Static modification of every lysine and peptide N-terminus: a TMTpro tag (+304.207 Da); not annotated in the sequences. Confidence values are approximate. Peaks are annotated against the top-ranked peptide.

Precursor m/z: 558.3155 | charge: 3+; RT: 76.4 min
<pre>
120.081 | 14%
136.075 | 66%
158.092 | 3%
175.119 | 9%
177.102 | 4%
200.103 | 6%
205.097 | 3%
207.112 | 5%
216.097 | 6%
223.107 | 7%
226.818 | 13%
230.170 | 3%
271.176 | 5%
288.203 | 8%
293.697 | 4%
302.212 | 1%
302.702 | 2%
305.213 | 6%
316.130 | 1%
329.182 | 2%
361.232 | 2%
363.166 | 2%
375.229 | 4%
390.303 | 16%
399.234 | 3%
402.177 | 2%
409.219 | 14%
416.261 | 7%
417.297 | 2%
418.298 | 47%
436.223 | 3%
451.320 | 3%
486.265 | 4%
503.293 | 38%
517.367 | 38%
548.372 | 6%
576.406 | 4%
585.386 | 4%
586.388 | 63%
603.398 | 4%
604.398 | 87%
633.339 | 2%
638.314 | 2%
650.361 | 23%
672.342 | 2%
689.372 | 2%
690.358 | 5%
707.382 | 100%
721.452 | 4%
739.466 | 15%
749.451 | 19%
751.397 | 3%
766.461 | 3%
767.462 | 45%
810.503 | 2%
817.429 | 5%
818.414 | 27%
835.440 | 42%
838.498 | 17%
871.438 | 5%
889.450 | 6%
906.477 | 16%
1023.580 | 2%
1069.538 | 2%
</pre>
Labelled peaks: y6 (707.382); b3 (604.398); imm Y (136.075); b3-H2O (586.388); b1 (418.298); b4 (767.462); y7 (835.440); b2 (517.367); y4 (503.293); y7-NH3 (818.414); y5 (650.361); b4-H2O (749.451); b5 (838.498); a1 (390.303); y8 (906.477); a4 (739.466); y7-H2O^2 (409.219); imm F (120.081); y1 (175.119); y2 (288.203); y3 (416.261); tag ion (305.213); y8-NH3 (889.450); internal AQ (200.103); internal SQ (216.097); y2-NH3 (271.176); y7-H2O (817.429); y6-NH3 (690.358); y4-NH3 (486.265); a3 (576.406); internal GF-CO (177.102); internal GF (205.097); y3-NH3 (399.234); y1-NH3 (158.092); y9 (1069.538); a5 (810.503); y5-NH3 (633.339); internal YAQ (363.166); y6-H2O (689.372); b7 (1023.580); internal SQL (329.182)
What it could be: {"IVSYAQGFSQLR": 0.99}
Mods: only the fixed ones; Chemical formula: C70[13C]7H122N18[15N]2O21; Calculated mass: 1671.9269 Da; Precursor error: -1.3 ppm; Intensity explained: 90%; Observed mass: 1671.925 Da; Residues whose order the peaks leave open: none

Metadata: The protease used was trypsin. The peptides were measured on Orbitrap Fusion Lumos.